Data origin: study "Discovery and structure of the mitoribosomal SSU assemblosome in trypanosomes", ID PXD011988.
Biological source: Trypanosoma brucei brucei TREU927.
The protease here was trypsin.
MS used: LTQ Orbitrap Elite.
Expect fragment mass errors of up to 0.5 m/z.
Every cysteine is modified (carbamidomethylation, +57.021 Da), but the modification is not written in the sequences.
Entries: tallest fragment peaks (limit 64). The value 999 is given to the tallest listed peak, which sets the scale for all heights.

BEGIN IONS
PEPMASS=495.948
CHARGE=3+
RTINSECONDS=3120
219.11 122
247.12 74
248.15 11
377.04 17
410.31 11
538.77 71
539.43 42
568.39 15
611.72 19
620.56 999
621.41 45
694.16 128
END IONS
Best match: VFYSFVLVMKPR
Reliability: high
Monoisotopic mass: 1484.8214 Da
Explained intensity: 90%
Cleavages seen: 3 of 11
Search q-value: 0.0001
Precursor neutral mass: 1484.822 Da
Stretches of unproven order: S4-R12
Interpreted peaks:
a2 219.11
b2 247.12
y9++ 538.77
y10++ 620.56
y11++ 694.16